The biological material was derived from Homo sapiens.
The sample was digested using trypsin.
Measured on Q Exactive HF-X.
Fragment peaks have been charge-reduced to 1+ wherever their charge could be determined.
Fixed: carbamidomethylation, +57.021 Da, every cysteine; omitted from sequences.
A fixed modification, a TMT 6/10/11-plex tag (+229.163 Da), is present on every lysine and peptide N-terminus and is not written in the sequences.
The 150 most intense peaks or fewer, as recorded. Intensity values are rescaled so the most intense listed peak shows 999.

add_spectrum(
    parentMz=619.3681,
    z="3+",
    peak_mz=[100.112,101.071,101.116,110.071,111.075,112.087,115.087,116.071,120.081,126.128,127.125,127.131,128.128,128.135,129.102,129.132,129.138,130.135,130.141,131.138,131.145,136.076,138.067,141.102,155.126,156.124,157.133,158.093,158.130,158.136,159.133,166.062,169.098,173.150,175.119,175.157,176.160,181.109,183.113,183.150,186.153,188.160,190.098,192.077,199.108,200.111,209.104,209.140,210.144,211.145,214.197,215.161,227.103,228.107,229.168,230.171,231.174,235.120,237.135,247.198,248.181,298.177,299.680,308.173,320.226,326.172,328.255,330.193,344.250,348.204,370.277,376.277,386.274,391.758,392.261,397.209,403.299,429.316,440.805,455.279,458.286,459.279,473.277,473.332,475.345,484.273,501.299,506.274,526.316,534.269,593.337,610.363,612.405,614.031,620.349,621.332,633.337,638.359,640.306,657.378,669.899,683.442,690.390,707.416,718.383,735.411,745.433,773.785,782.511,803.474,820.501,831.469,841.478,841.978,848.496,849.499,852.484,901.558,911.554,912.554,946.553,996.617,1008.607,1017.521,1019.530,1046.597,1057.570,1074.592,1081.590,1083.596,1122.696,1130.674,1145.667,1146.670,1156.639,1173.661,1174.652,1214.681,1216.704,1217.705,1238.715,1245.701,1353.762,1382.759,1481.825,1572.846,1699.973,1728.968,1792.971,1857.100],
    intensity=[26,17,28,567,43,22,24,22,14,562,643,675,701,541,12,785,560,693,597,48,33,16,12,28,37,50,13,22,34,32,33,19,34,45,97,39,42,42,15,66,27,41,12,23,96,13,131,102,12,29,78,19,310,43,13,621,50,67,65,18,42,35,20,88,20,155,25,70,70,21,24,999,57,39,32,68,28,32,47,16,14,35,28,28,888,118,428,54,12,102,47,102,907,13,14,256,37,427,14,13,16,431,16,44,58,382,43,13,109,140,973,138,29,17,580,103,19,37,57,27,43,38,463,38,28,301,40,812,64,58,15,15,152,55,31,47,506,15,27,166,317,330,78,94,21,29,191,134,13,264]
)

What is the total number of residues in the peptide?
12 amino acid residues.

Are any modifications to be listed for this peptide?
No.

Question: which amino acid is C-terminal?
K, lysine.

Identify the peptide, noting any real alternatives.
RDHPLPEVAHVK
Confidence: 99%
Competing matches: -

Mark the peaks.
m/z 376.28: y1
m/z 820.50: a5
m/z 612.41: y3
m/z 475.35: y2
m/z 1074.59: b7
m/z 129.13: tag reporter
m/z 128.13: tag reporter
m/z 130.14: tag reporter
m/z 127.13: tag reporter
m/z 127.13: tag reporter
m/z 230.17: whole tag
m/z 130.14: tag reporter
m/z 848.50: b5
m/z 110.07: H immonium
m/z 126.13: tag reporter
m/z 129.14: tag reporter
m/z 128.14: tag reporter
m/z 1008.61: y7
m/z 683.44: y4
m/z 501.30: b2
m/z 638.36: b3
m/z 735.41: b4
m/z 227.10: internal PE
m/z 1046.60: a7
m/z 621.33: b3-NH3
m/z 326.17: internal PEV
m/z 1145.67: a8
m/z 831.47: b5-NH3
m/z 209.10: internal AH
m/z 484.27: b2-NH3
m/z 782.51: y5
m/z 849.50: b5 M+1
m/z 209.14: internal HV-CO
m/z 610.36: a3
m/z 534.27: internal PEVAH
m/z 199.11: internal PE-CO
m/z 308.17: internal VAH
m/z 397.21: internal PEVA
m/z 235.12: internal HP
m/z 183.15: internal PL-CO
m/z 237.14: internal HV
m/z 718.38: b4-NH3
m/z 386.27: b1
m/z 911.55: y6
m/z 1146.67: a8 M+1
m/z 231.17: whole tag M+1
m/z 131.14: tag reporter
m/z 1173.66: b8
m/z 707.42: a4
m/z 111.08: H immonium M+1
m/z 228.11: internal PE M+1
m/z 181.11: internal AH-CO
m/z 1057.57: b7-NH3
m/z 391.76: y5 2+
m/z 633.34: internal PEVAHV
m/z 131.15: tag reporter
m/z 392.26: y5 2+ M+1
m/z 1156.64: b8-NH3
m/z 211.15: internal PL
m/z 473.28: b6 2+
m/z 912.55: y6 M+1
m/z 112.09: R-NH3 immonium
m/z 348.20: internal HPL
m/z 200.11: internal PE-CO M+1
m/z 210.14: internal HV-CO M+1

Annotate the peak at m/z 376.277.
The peak at m/z 376.277 is assigned to y1, which represents the last residue (K), charge 1+.

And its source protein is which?
Cytochrome c oxidase subunit 4 isoform 1, mitochondrial (COX4I1, P13073), residues 42 to 53.

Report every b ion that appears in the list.
b1, b2, b3, b4, b5, b6, b7 and b8.